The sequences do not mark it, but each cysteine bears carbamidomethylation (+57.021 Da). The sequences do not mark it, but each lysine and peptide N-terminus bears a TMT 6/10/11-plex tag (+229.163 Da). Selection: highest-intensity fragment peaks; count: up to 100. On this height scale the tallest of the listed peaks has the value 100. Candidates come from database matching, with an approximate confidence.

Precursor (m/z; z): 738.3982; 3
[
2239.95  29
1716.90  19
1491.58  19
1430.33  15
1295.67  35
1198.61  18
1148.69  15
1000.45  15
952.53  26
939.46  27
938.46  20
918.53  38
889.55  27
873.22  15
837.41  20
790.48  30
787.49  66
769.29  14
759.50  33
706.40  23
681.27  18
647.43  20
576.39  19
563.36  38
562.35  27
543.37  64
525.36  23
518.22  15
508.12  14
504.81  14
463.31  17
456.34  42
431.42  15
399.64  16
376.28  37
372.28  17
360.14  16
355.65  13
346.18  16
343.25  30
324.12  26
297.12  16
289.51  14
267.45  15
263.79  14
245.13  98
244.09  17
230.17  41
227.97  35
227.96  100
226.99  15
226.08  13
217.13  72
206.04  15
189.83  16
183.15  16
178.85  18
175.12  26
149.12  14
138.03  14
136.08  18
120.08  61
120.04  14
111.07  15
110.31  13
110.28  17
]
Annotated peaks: 175.12 is y1 +R, 837.41 is y6, 938.46 is y7 +T, 1198.61 is y9 +FI, 1295.67 is y10 +P, 343.25 is b1 +L, 456.34 is b2 +L, 543.37 is b3 +S, 787.49 is b5 +PF, 918.53 is b6 +M, 525.36 is b3-H2O, 759.50 is a5, 360.14 is internal TEE, 120.08 is immonium F, 136.08 is immonium Y, 230.17 is tag ion
Sequence: LLSPFMPFITEELYQR 99%
Mods: only the fixed ones; Monoisotopic mass: 2212.1805 Da; Error: -3.5 ppm; Share of listed intensity explained: 32%; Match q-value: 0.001

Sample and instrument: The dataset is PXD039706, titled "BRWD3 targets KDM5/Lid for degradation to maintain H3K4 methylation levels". The specimen is from Drosophila melanogaster. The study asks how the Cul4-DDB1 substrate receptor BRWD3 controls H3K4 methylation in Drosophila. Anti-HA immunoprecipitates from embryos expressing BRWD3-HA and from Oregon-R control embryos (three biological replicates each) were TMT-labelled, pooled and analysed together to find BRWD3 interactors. Sample details: material: embryos; time: 18-24 h after egg laying; extract: anti-HA immunoprecipitation; mixed conditions: BRWD3-HA IP and Oregon-R control IP, 3 replicates each. The proteins had been digested by trypsin. Instrument used: Orbitrap Fusion. Fragmentation used: HCD.